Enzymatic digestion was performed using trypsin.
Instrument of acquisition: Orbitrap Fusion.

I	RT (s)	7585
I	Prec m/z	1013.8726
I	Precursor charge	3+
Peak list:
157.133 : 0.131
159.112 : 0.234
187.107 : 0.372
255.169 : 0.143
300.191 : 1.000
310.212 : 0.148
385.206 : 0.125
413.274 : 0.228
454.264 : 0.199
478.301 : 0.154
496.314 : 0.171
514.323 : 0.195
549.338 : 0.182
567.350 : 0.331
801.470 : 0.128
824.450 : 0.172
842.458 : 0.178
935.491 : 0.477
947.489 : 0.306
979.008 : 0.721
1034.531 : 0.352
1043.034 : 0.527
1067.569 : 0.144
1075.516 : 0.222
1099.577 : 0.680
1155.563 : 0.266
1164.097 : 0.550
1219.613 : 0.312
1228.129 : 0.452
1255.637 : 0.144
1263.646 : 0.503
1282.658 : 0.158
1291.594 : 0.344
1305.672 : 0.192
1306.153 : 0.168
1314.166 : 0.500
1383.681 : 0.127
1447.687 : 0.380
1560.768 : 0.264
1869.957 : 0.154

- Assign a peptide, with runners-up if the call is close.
  SVLLTAQELQSPVILGVSEGAGKYM(+15.99)TGFK - high, 99%

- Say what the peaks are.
  300.191  b3
979.008  y19++
1099.577  y21++
1164.097  y22++
1043.034  y20++
1263.646  y24++
1314.166  y25++
935.491  y18++
1228.129  y23++
1447.687  y14
187.107  b2
1034.531  y20-NH3++
1291.594  y12
567.350  b6-H2O
1219.613  y23-NH3++
1560.768  y15
159.112  a2
413.274  b4
1075.516  y10
514.323  b5
842.458  b8
824.450  b8-H2O
496.314  b5-H2O
1869.957  y18
310.212  int(PVI)
1383.681  y14-CH4SO

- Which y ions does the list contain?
  y10, y12, y14, y15, y18, y19, y20, y21, y22, y23, y24 and y25.